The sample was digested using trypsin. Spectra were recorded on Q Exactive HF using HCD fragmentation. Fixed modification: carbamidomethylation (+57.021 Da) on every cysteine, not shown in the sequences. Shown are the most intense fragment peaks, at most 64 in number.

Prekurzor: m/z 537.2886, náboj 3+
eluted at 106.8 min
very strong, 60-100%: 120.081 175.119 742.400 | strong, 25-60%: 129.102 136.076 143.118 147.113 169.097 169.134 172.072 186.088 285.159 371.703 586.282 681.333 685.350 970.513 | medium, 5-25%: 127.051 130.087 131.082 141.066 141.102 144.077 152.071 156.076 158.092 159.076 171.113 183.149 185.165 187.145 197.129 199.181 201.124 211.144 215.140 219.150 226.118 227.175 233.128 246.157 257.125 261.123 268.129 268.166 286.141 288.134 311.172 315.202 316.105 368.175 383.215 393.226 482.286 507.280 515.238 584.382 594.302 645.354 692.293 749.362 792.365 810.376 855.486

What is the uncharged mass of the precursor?
The expression (m/z − 1.00728) × 3 evaluates to 1608.844 Da.

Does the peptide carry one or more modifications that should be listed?
No modification to report.

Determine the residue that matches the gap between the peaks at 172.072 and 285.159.
The difference is 113.087, which corresponds to leucine or isoleucine (L/I), residue mass 113.084.

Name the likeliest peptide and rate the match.
1. NGLANAVDLPYVAHR, 99%

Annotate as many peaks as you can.
ion	m/z
y1+	175.119
y3+	383.215
y4+	482.286
y5+	645.354
y6+	742.400
y6++	371.703
y7+	855.486
y8+	970.513
b2+	172.072
b3+	285.159
y1-NH3+	158.092
b3-NH3+	268.129
a2+	144.077
ANA internal	257.125
AVD internal	286.141
immonium Y	136.076
Likely co-fragmented peptide: VMHFAVIESSNFAR [z=3] - y2+ 246.157, b3+ 368.175, y3+ 393.226, b5+ 586.282, y5+ 594.302, y6+ 681.333, b6+ 685.350, y7+ 810.376